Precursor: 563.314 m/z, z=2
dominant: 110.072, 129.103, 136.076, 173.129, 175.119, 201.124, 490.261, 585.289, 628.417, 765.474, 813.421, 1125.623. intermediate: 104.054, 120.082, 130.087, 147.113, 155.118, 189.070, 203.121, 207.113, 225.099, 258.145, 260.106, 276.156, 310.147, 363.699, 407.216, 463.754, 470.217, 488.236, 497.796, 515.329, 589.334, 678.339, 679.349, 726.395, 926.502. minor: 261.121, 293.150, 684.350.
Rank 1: MGATHIINIR
Confidence in the match: 99%
Chemical formula: C48H84N16O13S
Calculated mass: 1124.6124 Da
Explained intensity: 33%
Cleavages seen: 7 of 9
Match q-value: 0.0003
From protein: Sorbitol dehydrogenase (gutB, Q06004)
Organism: Bacillus subtilis
Observed mass: 1124.613 Da
Residues the ladder does not order: I7-I9
What each peak is: 175.119 [y1]; 515.329 [y4]; 628.417 [y5]; 765.474 [y6]; 497.796 [y9++]; 189.070 [b2]; 260.106 [b3]; 1125.623 [prec]; 104.054 [imm. M]; 110.072 [imm. H]

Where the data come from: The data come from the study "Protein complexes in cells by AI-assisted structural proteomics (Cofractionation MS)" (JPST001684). Sample: Bacillus subtilis subsp. subtilis str. 168. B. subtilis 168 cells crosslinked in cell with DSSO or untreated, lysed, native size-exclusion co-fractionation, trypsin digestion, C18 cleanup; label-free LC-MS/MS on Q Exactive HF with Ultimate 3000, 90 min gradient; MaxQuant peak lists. Recorded for this sample: strain: 168. The digesting enzyme was trypsin.